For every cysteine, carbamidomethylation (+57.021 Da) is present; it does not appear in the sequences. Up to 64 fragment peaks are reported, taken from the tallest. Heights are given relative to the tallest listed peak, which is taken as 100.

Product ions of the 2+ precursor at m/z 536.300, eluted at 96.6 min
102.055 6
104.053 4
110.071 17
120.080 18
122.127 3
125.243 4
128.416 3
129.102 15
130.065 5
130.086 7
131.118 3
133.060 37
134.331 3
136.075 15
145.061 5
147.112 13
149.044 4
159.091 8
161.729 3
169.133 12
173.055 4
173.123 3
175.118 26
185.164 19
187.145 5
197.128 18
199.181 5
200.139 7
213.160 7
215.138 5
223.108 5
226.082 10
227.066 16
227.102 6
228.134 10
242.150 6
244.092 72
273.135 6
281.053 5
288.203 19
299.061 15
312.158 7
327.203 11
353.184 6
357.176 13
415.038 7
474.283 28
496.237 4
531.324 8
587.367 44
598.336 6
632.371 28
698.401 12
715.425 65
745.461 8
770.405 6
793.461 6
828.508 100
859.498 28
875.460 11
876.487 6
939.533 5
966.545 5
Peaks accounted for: 175.118 is y(1), 288.203 is y(2), 474.283 is y(3), 587.367 is y(4), 715.425 is y(5), 828.508 is y(6), 244.092 is b(2), 357.176 is b(3), 698.401 is y(5)-17, 939.533 is y(7)-17, 226.082 is b(2)-18, 227.066 is b(2)-17, 242.150 is QL internal, 159.091 is imm. W
Sequences that fit:
#1 DQLQLWIR: very strong
Modified residues: none
Monoisotopic mass: 1070.5873 Da
Matched intensity: 49%
Cleavages seen: 6 of 7
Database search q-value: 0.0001
Residues whose order the peaks leave open: D1-Q2

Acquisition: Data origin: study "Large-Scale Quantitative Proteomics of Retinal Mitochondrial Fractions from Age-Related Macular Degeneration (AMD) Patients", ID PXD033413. Sample organism: Homo sapiens. Recorded for this sample: material: retinal pigment epithelium, organelle-enriched fraction; clinical group: no AMD (Minnesota Grading System stage 1). Digestion protease: trypsin. The data come from Orbitrap Fusion Lumos.